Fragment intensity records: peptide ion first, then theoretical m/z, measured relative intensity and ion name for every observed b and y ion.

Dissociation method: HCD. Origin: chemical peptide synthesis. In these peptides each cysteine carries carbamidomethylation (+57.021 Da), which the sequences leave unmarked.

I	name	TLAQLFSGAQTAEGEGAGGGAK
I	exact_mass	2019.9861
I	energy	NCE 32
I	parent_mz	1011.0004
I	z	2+
# m/z, Intensity, Annotation
147.113, 22, y1
215.139, 93, b2
218.150, 10, y2
275.171, 11, y3
286.176, 31, b3
332.193, 18, y4
389.214, 66, y5
414.235, 51, b4
460.251, 21, y6
517.273, 79, y7
527.319, 31, b5
646.315, 21, y8
674.387, 7, b6
703.337, 100, y9
832.380, 56, y10
889.478, 6, b9
903.417, 56, y11
1004.464, 69, y12
1132.523, 30, y13
1203.560, 29, y14
1260.582, 60, y15
1347.614, 88, y16
1494.682, 64, y17
1607.766, 23, y18

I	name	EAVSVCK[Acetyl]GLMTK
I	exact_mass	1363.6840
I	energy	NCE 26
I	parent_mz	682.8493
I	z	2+
# m/z, Intensity, Annotation
147.113, 14, y1
201.087, 38, b2
248.160, 10, y2
300.155, 17, b3
379.201, 15, y3
387.187, 4, b4
440.225, 8, y7++
489.759, 9, y8++
492.285, 7, y4
533.275, 13, y9++
549.307, 22, y5
582.809, 20, y10++
719.412, 19, y6
879.443, 85, y7
978.511, 27, y8
1065.543, 100, y9
1164.612, 13, y10

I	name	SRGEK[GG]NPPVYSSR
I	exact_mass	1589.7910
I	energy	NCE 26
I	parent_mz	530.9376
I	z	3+
# m/z, Intensity, Annotation
336.675, 4, b5++
349.183, 3, y3
354.687, 4, y6++
393.696, 16, b6++
403.214, 100, y7++
430.204, 3, b4
442.223, 23, b7++
460.235, 1, y8++
490.749, 7, b8++
512.246, 17, y4
540.283, 8, b9++
611.315, 8, y5
621.815, 1, b10++
672.342, 5, b5
708.367, 39, y6
786.385, 44, b6
805.420, 29, y7
919.463, 2, y8

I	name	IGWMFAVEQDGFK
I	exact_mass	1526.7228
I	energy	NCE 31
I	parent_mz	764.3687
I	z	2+
# m/z, Intensity, Annotation
147.113, 11, y1
171.113, 6, b2
294.181, 3, y2
351.203, 18, y3
357.192, 63, b3
447.222, 2, y8++
466.230, 14, y4
488.233, 12, b4
594.288, 17, y5
635.301, 5, b5
679.316, 2, y11++
706.338, 6, b6
723.331, 36, y6
822.399, 42, y7
893.436, 75, y8
1040.505, 100, y9
1171.545, 44, y10
1357.625, 4, y11
1414.646, 14, y12

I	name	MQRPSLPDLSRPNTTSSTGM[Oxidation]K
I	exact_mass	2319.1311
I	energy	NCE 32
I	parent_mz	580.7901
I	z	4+
# m/z, Intensity, Annotation
147.113, 20, y1
260.106, 4, b2
294.148, 4, y2
300.650, 12, b5++
351.170, 5, y3
357.192, 13, b6++
405.718, 3, b7++
416.207, 9, b3
452.217, 6, y4
463.232, 3, b8++
504.244, 2, y14+++
513.260, 2, b4
536.595, 97, y15+++
539.249, 8, y5
563.290, 9, b10++
598.290, 2, y11++
600.292, 55, b5
626.281, 16, y6
641.806, 27, y12++
687.685, 14, y19+++
698.348, 46, y13++
713.376, 100, b6
725.349, 6, b20+++
727.329, 6, y7
730.371, 28, y20+++
755.862, 56, y14++
797.412, 5, b14++
804.388, 92, y15++
847.936, 3, b15++
891.452, 3, b16++
925.456, 7, b8
1039.472, 3, y10